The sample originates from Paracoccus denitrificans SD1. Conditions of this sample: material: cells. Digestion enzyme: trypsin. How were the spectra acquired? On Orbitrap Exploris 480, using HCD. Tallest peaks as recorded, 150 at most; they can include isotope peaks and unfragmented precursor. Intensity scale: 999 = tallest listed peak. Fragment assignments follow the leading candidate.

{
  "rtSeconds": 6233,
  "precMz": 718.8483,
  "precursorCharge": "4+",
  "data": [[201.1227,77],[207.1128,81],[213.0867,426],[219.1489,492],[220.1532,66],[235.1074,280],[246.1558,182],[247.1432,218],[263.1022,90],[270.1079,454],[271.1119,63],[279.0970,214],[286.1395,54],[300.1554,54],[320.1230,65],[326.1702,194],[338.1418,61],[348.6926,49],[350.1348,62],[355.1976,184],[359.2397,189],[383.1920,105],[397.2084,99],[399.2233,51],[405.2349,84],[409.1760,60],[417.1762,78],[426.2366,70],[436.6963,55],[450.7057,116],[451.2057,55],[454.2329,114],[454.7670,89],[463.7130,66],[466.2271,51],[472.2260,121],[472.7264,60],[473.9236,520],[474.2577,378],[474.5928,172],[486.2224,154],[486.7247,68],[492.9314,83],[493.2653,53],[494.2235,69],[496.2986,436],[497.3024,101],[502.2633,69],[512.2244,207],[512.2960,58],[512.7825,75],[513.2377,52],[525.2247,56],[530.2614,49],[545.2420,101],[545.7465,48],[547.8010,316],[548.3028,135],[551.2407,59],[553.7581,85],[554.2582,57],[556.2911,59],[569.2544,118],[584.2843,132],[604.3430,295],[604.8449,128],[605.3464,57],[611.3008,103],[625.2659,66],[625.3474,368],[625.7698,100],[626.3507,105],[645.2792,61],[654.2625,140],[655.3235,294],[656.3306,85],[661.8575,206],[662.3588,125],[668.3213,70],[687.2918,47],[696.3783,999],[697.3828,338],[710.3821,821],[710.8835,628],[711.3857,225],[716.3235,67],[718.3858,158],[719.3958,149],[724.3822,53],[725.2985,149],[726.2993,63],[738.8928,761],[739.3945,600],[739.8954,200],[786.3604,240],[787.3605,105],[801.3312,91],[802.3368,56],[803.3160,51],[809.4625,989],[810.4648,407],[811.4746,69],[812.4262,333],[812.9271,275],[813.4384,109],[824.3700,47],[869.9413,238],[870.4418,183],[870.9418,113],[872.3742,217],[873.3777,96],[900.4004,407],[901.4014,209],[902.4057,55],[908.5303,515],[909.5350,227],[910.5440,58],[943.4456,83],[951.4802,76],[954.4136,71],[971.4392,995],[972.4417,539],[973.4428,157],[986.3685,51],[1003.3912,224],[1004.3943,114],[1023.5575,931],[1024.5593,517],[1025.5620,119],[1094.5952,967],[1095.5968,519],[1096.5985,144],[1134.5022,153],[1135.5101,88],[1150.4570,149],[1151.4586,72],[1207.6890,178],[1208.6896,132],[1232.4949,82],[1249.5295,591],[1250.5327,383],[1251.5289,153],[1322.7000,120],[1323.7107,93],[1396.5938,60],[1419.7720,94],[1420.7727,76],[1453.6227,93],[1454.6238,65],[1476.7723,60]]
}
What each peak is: 246.1558 y(2) +AR; 359.2397 y(3) +L; 496.2986 y(4) +H; 625.3474 y(5) +E; 696.3783 y(6) +A; 348.6926 y(6)++; 809.4625 y(7) +L; 405.2349 y(7)++; 908.5303 y(8) +V; 454.7670 y(8)++; 1023.5575 y(9) +D; 1094.5952 y(10) +A; 547.8010 y(10)++; 1207.6890 y(11) +L; 604.3430 y(11)++; 1322.7000 y(12) +D; 661.8575 y(12)++; 710.3821 y(13)++ +P; 473.9236 y(13)+++; 1476.7723 y(14) +G; 738.8928 y(14)++; 492.9314 y(14)+++; 812.4262 y(15)++ +F; 869.9413 y(16)++ +D; 951.4802 y(17)++ +Y; 247.1432 b(2) +VF; 584.2843 b(5) +AEH; 655.3235 b(6) +A; 786.3604 b(7) +M; 900.4004 b(8) +N; 450.7057 b(8)++; 971.4392 b(9) +A; 486.2224 b(9)++; 1134.5022 b(10) +Y; 1249.5295 b(11) +D; 625.2659 b(11)++; 1396.5938 b(12) +F; 1453.6227 b(13) +G; 954.4136 b(9)-NH3; 1232.4949 b(11)-NH3; 219.1489 a(2); 556.2911 a(5); 943.4456 a(9); 207.1128 AY-CO internal; 213.0867 PD internal; 235.1074 AY internal; 263.1022 DF internal; 270.1079 GPD internal; 279.0970 YD internal; 286.1395 ADV internal; 300.1554 DLA internal; 320.1230 DFG internal; 326.1702 PDL internal; 350.1348 AYD internal; 383.1920 GPDL internal; 397.2084 PDLA internal; 399.2233 LADV internal; 417.1762 DFGP internal; 611.3008 PDLADV internal; 220.1532 a(2) 13C; 271.1119 GPD internal 13C; 451.2057 b(8)++ 13C; 474.2577 y(13)+++ 13C; 474.5928 y(13)+++ 13C2; 486.7247 b(9)++ 13C; 493.2653 y(14)+++ 13C; 497.3024 y(4) 13C; 548.3028 y(10)++ 13C; 604.8449 y(11)++ 13C; 605.3464 y(11)++ 13C2; 625.7698 b(11)++ 13C; 626.3507 y(5) 13C; 656.3306 b(6) 13C; 662.3588 y(12)++ 13C; 697.3828 y(6) 13C; 710.8835 y(13)++ 13C; 711.3857 y(13)++ 13C2; 739.3945 y(14)++ 13C; 739.8954 y(14)++ 13C2; 787.3605 b(7) 13C; 810.4648 y(7) 13C; 811.4746 y(7) 13C2; 812.9271 y(15)++ 13C; 870.4418 y(16)++ 13C; 870.9418 y(16)++ 13C2; 901.4014 b(8) 13C; 902.4057 b(8) 13C2; 909.5350 y(8) 13C; 910.5440 y(8) 13C2; 972.4417 b(9) 13C; 973.4428 b(9) 13C2; 1024.5593 y(9) 13C; 1025.5620 y(9) 13C2; 1095.5968 y(10) 13C; 1096.5985 y(10) 13C2; 1135.5101 b(10) 13C; 1208.6896 y(11) 13C; 1250.5327 b(11) 13C; 1251.5289 b(11) 13C2; 1323.7107 y(12) 13C; 1454.6238 b(13) 13C
Peptide: VFAEHAMNAYDFGPDLADVLAEHLAR
Probability: 99%
Calculated monoisotopic mass: 2871.3650 Da
Error: -0.3 ppm
Share of listed intensity explained: 85%
Backbone bonds with an ion: 21 of 25
Species: Paracoccus denitrificans
Residues whose order the peaks leave open: V1-F2, A3-H5, A25-R26